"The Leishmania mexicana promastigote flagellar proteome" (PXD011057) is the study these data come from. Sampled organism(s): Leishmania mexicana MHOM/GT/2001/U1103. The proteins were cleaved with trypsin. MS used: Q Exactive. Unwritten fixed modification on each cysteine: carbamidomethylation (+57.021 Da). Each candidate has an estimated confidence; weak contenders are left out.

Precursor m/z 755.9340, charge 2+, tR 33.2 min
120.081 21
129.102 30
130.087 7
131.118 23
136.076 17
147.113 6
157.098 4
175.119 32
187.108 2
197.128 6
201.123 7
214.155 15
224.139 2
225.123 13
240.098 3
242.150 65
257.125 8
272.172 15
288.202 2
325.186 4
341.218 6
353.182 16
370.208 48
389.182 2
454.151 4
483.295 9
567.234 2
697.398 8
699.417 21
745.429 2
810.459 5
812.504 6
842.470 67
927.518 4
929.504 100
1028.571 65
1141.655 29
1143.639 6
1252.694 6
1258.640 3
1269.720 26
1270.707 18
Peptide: LQQLVSPSAAEVLR
Match confidence: almost certain
Calculated mass: 1509.8515 Da | Precursor mass error: +1.3 ppm | Explained intensity: 70% | Bonds covered: 7 of 13 | Source protein: Cyclic nucleotide-binding domain-containing protein (LMXM_33_4620, E9B5N9) | Organism: Leishmania mexicana | Measured neutral mass: 1509.853 Da
Ions assigned: 175.119 (y(1)) | 187.108 (VS internal) | 214.155 (a(2)) | 224.139 (b(2)-H2O) | 225.123 (b(2)-NH3) | 242.150 (b(2)) | 257.125 (QQ internal) | 288.202 (y(2)) | 341.218 (QLV internal) | 353.182 (b(3)-NH3) | 370.208 (b(3)) | 483.295 (b(4)) | 842.470 (y(8)) | 929.504 (y(9)) | 1028.571 (y(10)) | 1141.655 (y(11)) | 1252.694 (y(12)-NH3) | 1269.720 (y(12))